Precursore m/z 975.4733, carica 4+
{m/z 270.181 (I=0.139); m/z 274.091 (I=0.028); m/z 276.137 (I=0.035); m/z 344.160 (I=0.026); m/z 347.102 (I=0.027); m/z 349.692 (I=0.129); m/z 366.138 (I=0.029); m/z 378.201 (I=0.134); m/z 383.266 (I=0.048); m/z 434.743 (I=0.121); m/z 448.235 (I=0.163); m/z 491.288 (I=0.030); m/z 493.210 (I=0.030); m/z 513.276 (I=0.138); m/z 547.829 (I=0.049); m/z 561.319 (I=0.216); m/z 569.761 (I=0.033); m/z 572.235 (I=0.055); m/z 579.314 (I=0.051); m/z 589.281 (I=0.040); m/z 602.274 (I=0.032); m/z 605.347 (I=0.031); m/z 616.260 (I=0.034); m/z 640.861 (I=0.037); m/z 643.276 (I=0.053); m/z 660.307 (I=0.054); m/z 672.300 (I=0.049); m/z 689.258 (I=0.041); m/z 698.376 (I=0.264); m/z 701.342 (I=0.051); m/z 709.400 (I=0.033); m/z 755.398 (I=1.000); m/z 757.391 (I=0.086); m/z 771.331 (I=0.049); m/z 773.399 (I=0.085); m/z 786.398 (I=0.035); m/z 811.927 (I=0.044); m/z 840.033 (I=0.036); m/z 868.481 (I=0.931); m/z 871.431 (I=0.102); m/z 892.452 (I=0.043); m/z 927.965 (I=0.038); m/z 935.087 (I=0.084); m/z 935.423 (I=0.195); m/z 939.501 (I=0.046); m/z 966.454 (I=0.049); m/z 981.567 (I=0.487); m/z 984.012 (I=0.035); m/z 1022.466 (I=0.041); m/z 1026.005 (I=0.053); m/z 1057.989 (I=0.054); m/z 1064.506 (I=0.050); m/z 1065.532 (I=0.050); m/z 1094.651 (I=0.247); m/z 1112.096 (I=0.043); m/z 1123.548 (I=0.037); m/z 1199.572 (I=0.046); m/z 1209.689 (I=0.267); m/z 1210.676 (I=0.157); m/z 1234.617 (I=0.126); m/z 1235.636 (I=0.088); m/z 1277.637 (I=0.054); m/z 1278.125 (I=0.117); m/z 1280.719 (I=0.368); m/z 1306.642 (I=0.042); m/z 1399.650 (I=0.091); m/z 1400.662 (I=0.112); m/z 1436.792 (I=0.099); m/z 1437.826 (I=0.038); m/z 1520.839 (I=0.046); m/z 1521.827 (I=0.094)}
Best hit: KM(ox)ANAGAIC(cam)C(cam)HLSEDKQLAC(cam)GEGVADLIIGHLC(cam)IR picked at isotope +2 - 99%
Modifications: oxidation on M2, carbamidomethylation on C9, carbamidomethylation on C10, carbamidomethylation on C20 and carbamidomethylation on C33; Share of listed intensity explained: 71%; Bond coverage: 21 of 34; Residues the ladder does not order: K1-M2, A3-G6, C9-L12, S13-D15, K16-Q17, G21-E22, C33-R35
Annotation: y_3 = 448.24, y_4 = 561.32, y_5 = 698.38, y_5^2 = 349.69, y_6 = 755.40, y_6^2 = 378.20, y_7 = 868.48, y_7^2 = 434.74, y_8 = 981.57, y_8^2 = 491.29, y_9 = 1094.65, y_9^2 = 547.83, y_10 = 1209.69, y_10^2 = 605.35, y_11 = 1280.72, y_11^2 = 640.86, y_13 = 1436.79, y_15^2 = 811.93, y_18^2 = 984.01, y_20^2 = 1112.10, y_23^2 = 1277.64, b_2 = 276.14, b_6 = 589.28, b_7 = 660.31, b_8 = 773.40, b_12^2 = 672.30, b_18^2 = 1022.47, b_19^2 = 1057.99, b_23^3 = 840.03, b_26^3 = 935.09, b_7-17 = 643.28, b_8-64 = 709.40, b_14-18^2 = 771.33, internal C(cam)GE = 347.10, b_26^3 M+1 = 935.42

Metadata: The protein sample was treated with trypsin for digestion.